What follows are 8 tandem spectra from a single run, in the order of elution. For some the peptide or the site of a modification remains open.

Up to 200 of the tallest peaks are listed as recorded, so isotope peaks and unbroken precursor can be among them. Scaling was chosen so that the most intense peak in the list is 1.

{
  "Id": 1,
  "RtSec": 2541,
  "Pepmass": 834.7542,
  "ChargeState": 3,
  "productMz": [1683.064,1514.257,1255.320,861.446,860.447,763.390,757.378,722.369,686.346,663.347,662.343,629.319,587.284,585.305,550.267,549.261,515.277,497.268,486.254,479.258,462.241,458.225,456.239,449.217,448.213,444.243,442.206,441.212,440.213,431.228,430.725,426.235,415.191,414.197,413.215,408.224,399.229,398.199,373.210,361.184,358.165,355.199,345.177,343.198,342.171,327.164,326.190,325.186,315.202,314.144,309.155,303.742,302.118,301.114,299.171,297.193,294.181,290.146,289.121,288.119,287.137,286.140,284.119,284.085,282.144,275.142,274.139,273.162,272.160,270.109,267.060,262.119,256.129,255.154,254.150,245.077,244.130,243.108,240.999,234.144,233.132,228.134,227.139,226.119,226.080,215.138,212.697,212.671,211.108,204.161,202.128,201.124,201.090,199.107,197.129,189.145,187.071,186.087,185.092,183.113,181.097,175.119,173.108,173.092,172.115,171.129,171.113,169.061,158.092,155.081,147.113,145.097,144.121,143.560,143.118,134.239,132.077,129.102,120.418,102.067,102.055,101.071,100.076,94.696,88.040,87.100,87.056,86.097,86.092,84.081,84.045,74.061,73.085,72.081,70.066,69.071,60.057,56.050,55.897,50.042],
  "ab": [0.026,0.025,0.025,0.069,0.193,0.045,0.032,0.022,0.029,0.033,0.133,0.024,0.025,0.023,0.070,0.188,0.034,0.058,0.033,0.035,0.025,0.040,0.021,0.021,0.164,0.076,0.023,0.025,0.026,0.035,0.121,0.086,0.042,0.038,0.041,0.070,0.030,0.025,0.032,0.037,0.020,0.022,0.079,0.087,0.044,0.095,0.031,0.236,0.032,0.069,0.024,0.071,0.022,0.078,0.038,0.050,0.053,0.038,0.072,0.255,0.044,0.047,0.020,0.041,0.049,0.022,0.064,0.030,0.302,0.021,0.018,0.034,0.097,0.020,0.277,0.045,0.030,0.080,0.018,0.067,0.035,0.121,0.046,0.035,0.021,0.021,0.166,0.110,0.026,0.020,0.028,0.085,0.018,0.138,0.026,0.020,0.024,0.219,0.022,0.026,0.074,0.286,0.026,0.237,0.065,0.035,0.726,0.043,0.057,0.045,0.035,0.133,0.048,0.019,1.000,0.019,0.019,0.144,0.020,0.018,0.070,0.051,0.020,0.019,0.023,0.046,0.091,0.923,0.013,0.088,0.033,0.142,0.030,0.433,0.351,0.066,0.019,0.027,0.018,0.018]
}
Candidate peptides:
- AVTATADQVKDEINADPTLTSADR	0.90
Molecular formula: C103H172N30O42
Matched peaks: 175.119 y1; 290.146 y2; 361.184 y3; 181.097 y3^2; 448.213 y4; 549.261 y5; 662.343 y6; 763.390 y7; 860.447 y8; 430.725 y8^2; 171.113 b2; 272.160 b3; 343.198 b4; 444.243 b5; 515.277 b6; 158.092 y1-NH3; 254.150 b3-H2O; 325.186 b4-H2O; 426.235 b5-H2O; 497.268 b6-H2O; 143.118 a2; 315.202 a4; 145.097 TA-CO internal; 155.081 TA-H2O internal; 173.092 TA internal; 183.113 VT-H2O internal; 186.087 NA internal; 187.071 AD internal; 197.129 TL-H2O internal; 199.107 PT internal; 201.124 VT internal; 215.138 TL internal; 228.134 QV internal; 244.130 KD internal; 245.077 DE internal; 256.129 TAT-H2O internal; 270.109 TAD-H2O internal; 274.139 TAT internal; 288.119 TAD internal; 299.171 INA internal; 301.114 NAD internal; 345.177 TATA internal; 373.210 VTAT internal; 414.197 ADQV internal; 486.254 KDEI internal; 70.066 Imm-P; 72.081 Imm-V; 74.061 Imm-T; 84.045 Imm-E-H2O; 84.081 Imm-K-NH3; 86.097 Imm-L/I; 87.056 Imm-N; 88.040 Imm-D; 101.071 Imm-Q; 102.055 Imm-E; 73.085 Imm-V iso1; 87.100 Imm-L/I iso1; 144.121 a2 iso1; 172.115 b2 iso1; 202.128 VT internal iso1; 255.154 b3-H2O iso1; 273.162 b3 iso1; 275.142 TAT internal iso1; 289.121 TAD internal iso1; 302.118 NAD internal iso1; 326.190 b4-H2O iso1; 431.228 y8^2 iso1; 449.217 y4 iso1; 550.267 y5 iso1; 663.347 y6 iso1; 861.446 y8 iso1

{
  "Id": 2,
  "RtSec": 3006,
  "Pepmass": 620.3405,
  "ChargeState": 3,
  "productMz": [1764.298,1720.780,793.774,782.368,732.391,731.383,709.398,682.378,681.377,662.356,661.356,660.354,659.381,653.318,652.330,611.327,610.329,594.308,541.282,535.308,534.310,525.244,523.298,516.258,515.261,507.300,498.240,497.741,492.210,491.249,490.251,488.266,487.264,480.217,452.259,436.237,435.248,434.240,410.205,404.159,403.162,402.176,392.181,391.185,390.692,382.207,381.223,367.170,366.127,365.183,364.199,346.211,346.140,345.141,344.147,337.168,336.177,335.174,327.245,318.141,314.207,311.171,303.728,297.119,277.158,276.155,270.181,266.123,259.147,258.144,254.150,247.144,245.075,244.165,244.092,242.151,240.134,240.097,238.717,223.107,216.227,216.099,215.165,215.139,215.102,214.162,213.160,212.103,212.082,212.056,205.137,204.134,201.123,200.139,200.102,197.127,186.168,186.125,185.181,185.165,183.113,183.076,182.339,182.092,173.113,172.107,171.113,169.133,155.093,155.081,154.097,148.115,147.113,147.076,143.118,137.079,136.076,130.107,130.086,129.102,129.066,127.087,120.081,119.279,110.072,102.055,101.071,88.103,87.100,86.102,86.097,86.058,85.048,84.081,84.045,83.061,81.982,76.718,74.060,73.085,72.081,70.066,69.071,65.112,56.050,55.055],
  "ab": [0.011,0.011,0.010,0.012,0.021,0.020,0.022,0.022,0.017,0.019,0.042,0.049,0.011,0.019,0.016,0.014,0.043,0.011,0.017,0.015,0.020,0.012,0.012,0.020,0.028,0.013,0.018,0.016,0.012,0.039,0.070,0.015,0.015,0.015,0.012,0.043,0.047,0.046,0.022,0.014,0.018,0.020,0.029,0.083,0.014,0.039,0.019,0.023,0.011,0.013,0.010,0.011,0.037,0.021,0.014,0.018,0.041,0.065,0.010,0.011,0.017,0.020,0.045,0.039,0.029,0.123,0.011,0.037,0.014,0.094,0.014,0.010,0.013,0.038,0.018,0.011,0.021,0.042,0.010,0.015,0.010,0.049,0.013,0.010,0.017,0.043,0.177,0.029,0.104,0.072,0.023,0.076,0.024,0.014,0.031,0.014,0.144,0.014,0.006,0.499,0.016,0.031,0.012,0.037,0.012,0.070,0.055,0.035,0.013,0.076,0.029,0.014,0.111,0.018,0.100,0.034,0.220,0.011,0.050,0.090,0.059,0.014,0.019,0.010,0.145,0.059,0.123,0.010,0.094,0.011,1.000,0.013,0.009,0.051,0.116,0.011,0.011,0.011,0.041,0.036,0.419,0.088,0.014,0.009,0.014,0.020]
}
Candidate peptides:
- EQGINPVGIELVSAAHPK	0.90
Molecular formula: C82H135N23O26
Matched peaks: 147.113 y1; 74.060 y1^2; 244.165 y2; 381.223 y3; 452.259 y4; 523.298 y5; 610.329 y6; 709.398 y7; 659.381 y13^2; 129.102 y1-H2O; 130.086 y1-NH3; 364.199 y3-NH3; 240.097 b2-H2O; 297.119 b3-H2O; 410.205 b4-H2O; 102.055 a1; 240.134 VSA-H2O internal; 254.150 PVG internal; 258.144 VSA internal; 270.181 VGI internal; 311.171 NPV internal; 367.170 SAAH internal; 382.207 GINP internal; 70.066 Imm-P; 72.081 Imm-V; 84.045 Imm-E-H2O; 84.081 Imm-K-NH3; 86.097 Imm-L/I; 101.071 Imm-Q; 110.072 Imm-H; 73.085 Imm-V iso1; 85.048 Imm-E-H2O iso1; 87.100 Imm-L/I iso1; 88.103 Imm-L/I iso2; 130.107 y1-H2O iso1; 148.115 y1 iso1; 259.147 VSA internal iso1; 611.327 y6 iso1

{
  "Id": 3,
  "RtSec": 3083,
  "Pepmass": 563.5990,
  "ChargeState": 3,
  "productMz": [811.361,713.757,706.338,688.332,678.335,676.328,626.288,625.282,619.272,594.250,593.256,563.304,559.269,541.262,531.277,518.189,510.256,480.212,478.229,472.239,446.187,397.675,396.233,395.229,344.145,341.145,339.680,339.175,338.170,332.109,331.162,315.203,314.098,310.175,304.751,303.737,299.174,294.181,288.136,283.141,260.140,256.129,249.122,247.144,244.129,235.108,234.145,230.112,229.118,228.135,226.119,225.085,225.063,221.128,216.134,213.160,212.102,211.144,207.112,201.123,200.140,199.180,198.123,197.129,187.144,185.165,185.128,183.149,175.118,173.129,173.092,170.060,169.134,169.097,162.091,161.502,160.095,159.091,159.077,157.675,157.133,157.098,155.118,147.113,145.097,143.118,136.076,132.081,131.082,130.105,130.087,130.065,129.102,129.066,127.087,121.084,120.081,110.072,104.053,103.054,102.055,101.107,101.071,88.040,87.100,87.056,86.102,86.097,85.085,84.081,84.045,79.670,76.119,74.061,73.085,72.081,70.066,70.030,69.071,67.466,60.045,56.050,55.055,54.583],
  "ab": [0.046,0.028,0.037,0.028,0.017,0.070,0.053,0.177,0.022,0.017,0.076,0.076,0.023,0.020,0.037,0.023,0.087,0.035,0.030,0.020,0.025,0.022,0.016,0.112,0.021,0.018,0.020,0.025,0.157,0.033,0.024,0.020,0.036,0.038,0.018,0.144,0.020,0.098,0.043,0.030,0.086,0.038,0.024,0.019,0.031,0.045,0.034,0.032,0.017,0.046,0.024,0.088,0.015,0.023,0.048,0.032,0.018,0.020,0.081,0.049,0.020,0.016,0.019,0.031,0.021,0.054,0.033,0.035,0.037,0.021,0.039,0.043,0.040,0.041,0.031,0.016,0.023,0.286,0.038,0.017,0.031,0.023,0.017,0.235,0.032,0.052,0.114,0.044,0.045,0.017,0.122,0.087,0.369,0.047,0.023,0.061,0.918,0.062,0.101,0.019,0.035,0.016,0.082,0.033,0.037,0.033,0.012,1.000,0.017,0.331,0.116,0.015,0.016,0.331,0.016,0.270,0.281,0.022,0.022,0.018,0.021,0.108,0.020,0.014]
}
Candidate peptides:
- FSKDDLATWDDTFK	0.99
Molecular formula: C77H109N17O26
Matched peaks: 147.113 y1; 74.061 y1^2; 294.181 y2; 395.229 y3; 510.256 y4; 625.282 y5; 811.361 y6; 235.108 b2; 478.229 b4; 593.256 b5; 706.338 b6; 129.102 y1-H2O; 130.087 y1-NH3; 397.675 y6-NH3^2; 688.332 b6-H2O; 207.112 a2; 145.097 AT-CO internal; 157.133 LA-CO internal; 173.092 AT internal; 185.128 LA internal; 198.123 SK-H2O internal; 201.123 DL-CO internal; 216.134 SK internal; 221.128 TF-CO internal; 229.118 DL internal; 244.129 KD internal; 249.122 TF internal; 260.140 TW-CO internal; 288.136 TW internal; 314.098 DDT-H2O internal; 331.162 SKD internal; 332.109 DDT internal; 344.145 DDL internal; 446.187 SKDD internal; 472.239 KDDL internal; 518.189 TWDD internal; 60.045 Imm-S; 84.081 Imm-K-NH3; 86.097 Imm-L/I; 88.040 Imm-D; 101.107 Imm-K; 120.081 Imm-F; 159.091 Imm-W; 85.085 Imm-K-NH3 iso1; 87.100 Imm-L/I iso1; 121.084 Imm-F iso1; 130.105 y1-H2O iso1; 160.095 Imm-W iso1; 396.233 y3 iso1; 626.288 y5 iso1

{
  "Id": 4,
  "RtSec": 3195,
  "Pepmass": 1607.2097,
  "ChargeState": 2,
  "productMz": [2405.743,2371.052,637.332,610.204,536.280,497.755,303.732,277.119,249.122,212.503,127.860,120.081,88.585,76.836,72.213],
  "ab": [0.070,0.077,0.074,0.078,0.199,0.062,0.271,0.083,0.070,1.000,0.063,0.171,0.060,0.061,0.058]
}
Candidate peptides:
- FESETIDSDNYQGNAVINYTDAETPYTR	0.60
- another sequence or form	0.40
Matched peaks: 536.280 y4; 637.332 y5; 277.119 b2; 249.122 a2; 120.081 Imm-F

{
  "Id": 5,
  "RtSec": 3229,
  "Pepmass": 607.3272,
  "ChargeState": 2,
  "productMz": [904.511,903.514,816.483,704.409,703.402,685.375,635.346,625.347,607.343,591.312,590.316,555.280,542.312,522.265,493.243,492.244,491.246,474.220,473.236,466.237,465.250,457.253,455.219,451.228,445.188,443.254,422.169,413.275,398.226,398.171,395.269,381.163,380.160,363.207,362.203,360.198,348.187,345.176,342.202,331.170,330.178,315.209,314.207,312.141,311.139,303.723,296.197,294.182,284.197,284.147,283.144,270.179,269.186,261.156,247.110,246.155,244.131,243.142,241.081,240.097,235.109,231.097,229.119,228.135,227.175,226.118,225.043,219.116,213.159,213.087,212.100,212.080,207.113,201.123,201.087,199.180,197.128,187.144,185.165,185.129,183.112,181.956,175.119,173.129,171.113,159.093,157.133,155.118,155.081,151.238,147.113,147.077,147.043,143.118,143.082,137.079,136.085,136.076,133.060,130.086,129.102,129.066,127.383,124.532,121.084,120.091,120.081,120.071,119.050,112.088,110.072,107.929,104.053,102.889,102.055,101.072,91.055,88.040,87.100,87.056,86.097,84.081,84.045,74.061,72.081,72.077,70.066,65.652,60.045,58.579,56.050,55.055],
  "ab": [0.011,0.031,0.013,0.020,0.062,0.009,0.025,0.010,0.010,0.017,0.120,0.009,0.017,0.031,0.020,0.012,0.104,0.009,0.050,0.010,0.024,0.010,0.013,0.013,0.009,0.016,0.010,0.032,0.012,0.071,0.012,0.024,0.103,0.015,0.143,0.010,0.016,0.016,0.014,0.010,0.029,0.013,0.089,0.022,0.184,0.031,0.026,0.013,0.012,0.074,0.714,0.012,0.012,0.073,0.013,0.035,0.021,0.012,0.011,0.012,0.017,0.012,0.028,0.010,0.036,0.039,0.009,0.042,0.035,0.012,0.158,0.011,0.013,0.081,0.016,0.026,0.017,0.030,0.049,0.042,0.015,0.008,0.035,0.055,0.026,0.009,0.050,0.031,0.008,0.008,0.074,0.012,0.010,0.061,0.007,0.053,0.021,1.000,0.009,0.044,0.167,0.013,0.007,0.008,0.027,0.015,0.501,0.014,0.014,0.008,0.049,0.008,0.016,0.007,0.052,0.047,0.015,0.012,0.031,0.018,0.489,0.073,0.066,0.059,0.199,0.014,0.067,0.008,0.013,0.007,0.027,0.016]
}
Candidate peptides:
- YFSLLVETNK	0.99
Molecular formula: C57H88N12O17
Matched peaks: 147.113 y1; 261.156 y2; 362.203 y3; 491.246 y4; 590.316 y5; 703.402 y6; 816.483 y7; 903.514 y8; 311.139 b2; 398.171 b3; 129.102 y1-H2O; 130.086 y1-NH3; 244.131 y2-NH3; 345.176 y3-NH3; 473.236 y4-H2O; 474.220 y4-NH3; 443.254 y8-H2O^2; 380.160 b3-H2O; 493.243 b4-H2O; 283.144 a2; 173.129 SL-CO internal; 183.112 SL-H2O internal; 185.165 LV-CO internal; 199.180 LL-CO internal; 201.123 SL internal; 207.113 FS-CO internal; 213.087 ET-H2O internal; 213.159 LV internal; 227.175 LL internal; 229.119 VE internal; 231.097 ET internal; 235.109 FS internal; 296.197 SLL-H2O internal; 314.207 SLL internal; 342.202 LVE internal; 413.275 SLLV internal; 60.045 Imm-S; 72.081 Imm-V; 74.061 Imm-T; 84.045 Imm-E-H2O; 84.081 Imm-K-NH3; 86.097 Imm-L/I; 87.056 Imm-N; 102.055 Imm-E; 120.081 Imm-F; 136.076 Imm-Y; 87.100 Imm-L/I iso1; 121.084 Imm-F iso1; 137.079 Imm-Y iso1; 284.147 a2 iso1; 312.141 b2 iso1; 315.209 SLL internal iso1; 363.207 y3 iso1; 381.163 b3-H2O iso1; 704.409 y6 iso1; 904.511 y8 iso1

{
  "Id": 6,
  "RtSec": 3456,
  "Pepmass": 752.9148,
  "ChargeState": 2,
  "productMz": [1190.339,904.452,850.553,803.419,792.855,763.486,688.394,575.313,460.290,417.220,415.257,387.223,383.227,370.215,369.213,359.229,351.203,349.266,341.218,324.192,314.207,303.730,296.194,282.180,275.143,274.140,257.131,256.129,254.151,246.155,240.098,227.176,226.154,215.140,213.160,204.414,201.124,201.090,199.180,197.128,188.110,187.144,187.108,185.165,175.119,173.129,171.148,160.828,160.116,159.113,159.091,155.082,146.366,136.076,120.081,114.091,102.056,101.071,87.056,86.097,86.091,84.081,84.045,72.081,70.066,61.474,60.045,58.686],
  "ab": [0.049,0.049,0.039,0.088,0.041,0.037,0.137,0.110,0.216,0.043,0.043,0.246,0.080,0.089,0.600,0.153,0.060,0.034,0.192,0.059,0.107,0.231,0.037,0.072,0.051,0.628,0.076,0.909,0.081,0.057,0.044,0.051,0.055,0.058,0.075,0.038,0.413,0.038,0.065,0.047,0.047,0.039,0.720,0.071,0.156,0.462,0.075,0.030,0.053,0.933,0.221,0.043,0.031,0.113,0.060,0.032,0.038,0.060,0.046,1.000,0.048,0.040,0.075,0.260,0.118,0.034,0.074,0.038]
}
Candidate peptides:
- SVSILTTDIDTIAR	0.99
Molecular formula: C64H113N17O24
Matched peaks: 175.119 y1; 246.155 y2; 460.290 y4; 575.313 y5; 688.394 y6; 803.419 y7; 187.108 b2; 274.140 b3; 387.223 b4; 256.129 b3-H2O; 369.213 b4-H2O; 60.045 a1; 159.113 a2; 359.229 a4; 173.129 SI-CO internal; 187.144 LT-CO internal; 197.128 LT-H2O internal; 199.180 IL-CO internal; 201.124 SI internal; 215.140 LT internal; 227.176 IL internal; 296.194 SIL-H2O internal; 314.207 SIL internal; 415.257 SILT internal; 72.081 Imm-V; 86.097 Imm-L/I; 160.116 a2 iso1; 188.110 b2 iso1; 257.131 b3-H2O iso1; 275.143 b3 iso1; 370.215 b4-H2O iso1

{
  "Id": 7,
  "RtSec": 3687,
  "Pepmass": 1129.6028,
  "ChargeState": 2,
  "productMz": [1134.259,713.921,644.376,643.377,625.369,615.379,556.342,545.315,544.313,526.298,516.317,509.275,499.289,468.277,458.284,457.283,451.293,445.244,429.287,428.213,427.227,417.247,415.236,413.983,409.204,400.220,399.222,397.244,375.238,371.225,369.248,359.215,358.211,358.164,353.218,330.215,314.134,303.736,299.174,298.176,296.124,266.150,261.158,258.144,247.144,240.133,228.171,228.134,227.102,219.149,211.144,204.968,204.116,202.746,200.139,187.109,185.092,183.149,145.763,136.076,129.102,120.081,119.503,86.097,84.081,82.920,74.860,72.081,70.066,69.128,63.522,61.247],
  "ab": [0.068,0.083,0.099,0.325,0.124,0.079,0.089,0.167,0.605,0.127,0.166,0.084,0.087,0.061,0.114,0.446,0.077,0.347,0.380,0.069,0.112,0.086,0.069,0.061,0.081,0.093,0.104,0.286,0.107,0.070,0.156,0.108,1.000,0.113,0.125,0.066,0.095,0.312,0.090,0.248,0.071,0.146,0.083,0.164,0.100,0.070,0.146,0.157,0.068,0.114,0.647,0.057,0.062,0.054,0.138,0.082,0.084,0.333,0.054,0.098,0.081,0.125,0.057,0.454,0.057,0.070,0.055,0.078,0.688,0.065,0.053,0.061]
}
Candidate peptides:
- VSPLFVPESIPNM[Oxidation]VSGNVSLR	0.90
Molecular formula: C100H164N26O31S
Matched peaks: 375.238 y3; 187.109 b2; 397.244 b4; 544.313 b5; 643.377 b6; 358.211 y3-NH3; 457.283 y4-NH3; 266.150 b3-H2O; 526.298 b5-H2O; 625.369 b6-H2O; 369.248 a4; 516.317 a5; 183.149 PL-CO internal; 185.092 SP internal; 211.144 PL internal; 219.149 FV-CO internal; 227.102 PE internal; 247.144 FV internal; 261.158 LF internal; 296.124 PES-H2O internal; 298.176 SPL internal; 314.134 PES internal; 445.244 SPLF internal; 70.066 Imm-P; 72.081 Imm-V; 86.097 Imm-L/I; 120.081 Imm-F; 359.215 y3-NH3 iso1; 458.284 y4-NH3 iso1; 545.315 b5 iso1; 644.376 b6 iso1

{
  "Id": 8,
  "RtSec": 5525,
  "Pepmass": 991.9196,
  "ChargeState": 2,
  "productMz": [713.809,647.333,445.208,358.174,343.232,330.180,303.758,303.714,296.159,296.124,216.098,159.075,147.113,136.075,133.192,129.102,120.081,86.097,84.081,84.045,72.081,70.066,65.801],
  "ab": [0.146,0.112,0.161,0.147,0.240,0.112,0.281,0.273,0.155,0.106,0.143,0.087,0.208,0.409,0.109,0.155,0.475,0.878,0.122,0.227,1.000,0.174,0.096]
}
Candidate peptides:
- [Gln->pyro-Glu]-QFVSQWELDNYFM[Oxidation]NY	0.60
- another sequence or form	0.40
Matched peaks: 296.124 y2; 358.174 b3; 445.208 b4; 84.045 a1; 330.180 a3; 216.098 SQ internal; 72.081 Imm-V; 86.097 Imm-L/I; 120.081 Imm-F; 136.075 Imm-Y

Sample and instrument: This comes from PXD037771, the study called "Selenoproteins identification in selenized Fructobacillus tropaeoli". The sample is from Fructobacillus tropaeoli. Experimental condition: strain: CRL 2034; material: cell-free extract; medium: MRSf; time: 24 h growth; extract: size-exclusion chromatography selenium peak fraction, trypsin digest. Peptides were produced with trypsin as the protease. Mass spectrometer Q Exactive HF, fragmentation HCD.